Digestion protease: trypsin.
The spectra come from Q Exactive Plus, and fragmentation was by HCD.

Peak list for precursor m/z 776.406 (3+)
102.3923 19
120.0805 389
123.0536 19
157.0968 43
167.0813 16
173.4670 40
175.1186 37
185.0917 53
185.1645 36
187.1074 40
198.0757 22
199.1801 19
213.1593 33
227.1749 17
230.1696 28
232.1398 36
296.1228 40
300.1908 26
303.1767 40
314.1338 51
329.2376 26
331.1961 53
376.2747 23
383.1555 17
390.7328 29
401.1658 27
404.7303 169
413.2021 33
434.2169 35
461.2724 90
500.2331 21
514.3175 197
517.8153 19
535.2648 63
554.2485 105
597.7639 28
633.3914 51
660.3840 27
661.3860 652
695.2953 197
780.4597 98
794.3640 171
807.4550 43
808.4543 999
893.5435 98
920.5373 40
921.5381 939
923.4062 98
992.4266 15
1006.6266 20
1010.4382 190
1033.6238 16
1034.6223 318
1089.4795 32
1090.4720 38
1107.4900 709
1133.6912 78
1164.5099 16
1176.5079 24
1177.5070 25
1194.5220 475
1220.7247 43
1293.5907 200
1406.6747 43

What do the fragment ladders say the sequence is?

Precursor m/z = 776.406, charge = 3+, neutral mass = 2326.196 Da.

Take water plus a proton (19.018) as the start and read the y series from the C-terminus:
y1 175.1186: +156.1008 = R
y2 232.1398: +57.0212 = G
y3 303.1767: +71.0369 = A
y4 434.2169: +131.0402 = M
y5 535.2648: +101.0479 = T
y6 695.2953: +160.0305 = C(+57.02)
y7 794.3640: +99.0687 = V
y8 923.4062: +129.0422 = E
y9 1010.4382: +87.0320 = S
y10 1107.4900: +97.0518 = P
y11 1194.5220: +87.0320 = S
y12 1293.5907: +99.0687 = V
y13 1406.6747: +113.0840 = L/I
Remainder from the last y ion to MH+: 920.53 = a gap, left open

b ladder as read from the N-terminus, with a proton (1.007) as the base:
b1 329.2376: +328.2303 = V with the terminal +229.16
b3 514.3175: +185.0799 = perhaps A + N, or G + Q (order unknown)
b4 661.3860: +147.0685 = F
b5 808.4543: +147.0683 = F
b6 921.5381: +113.0838 = L/I
b7 1034.6223: +113.0842 = L/I
b8 1133.6912: +99.0689 = V
b9 1220.7247: +87.0335 = S

So far the sequence reads [+229.1629]-V[gap 185.0799]FFLLVSPSEVC[+57.0215]TMAGR, with masses in place of the unread parts. L stands for leucine or isoleucine, which have the same mass.

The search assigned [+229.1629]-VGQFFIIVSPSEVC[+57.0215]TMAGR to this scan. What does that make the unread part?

Gap 185.0799 -> GQ (185.080)
Peptide mass: 2326.202 Da (calculated).

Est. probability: 99%
Ion assignments: y1 (175.1186), y2 (232.1398), y3 (303.1767), y4 (434.2169), y5 (535.2648), y6 (695.2953), y7 (794.3640), y8 (923.4062), y9 (1010.4382), y10 (1107.4900), y10²⁺ (554.2485), y11 (1194.5220), y11²⁺ (597.7639), y12 (1293.5907), y13 (1406.6747), b1 (329.2376), b3 (514.3175), b4 (661.3860), b5 (808.4543), b6 (921.5381), b7 (1034.6223), b8 (1133.6912), b9 (1220.7247), y9-H2O (992.4266), y10-H2O (1089.4795), y10-NH3 (1090.4720), y11-H2O (1176.5079), a4 (633.3914), a5 (780.4597), a6 (893.5435), a7 (1006.6266), int SP-CO (157.0968), int SP-H2O (167.0813), int SP (185.0917), int IV-CO (185.1645), int VS (187.1074), int II-CO (199.1801), int IV (213.1593), int II (227.1749), int PSE-H2O (296.1228), int IVS (300.1908), int PSE (314.1338), int SPSE (401.1658), int PSEV (413.2021), Imm-F (120.0805), tag ion (230.1696), y11-H2O 13C (1177.5070)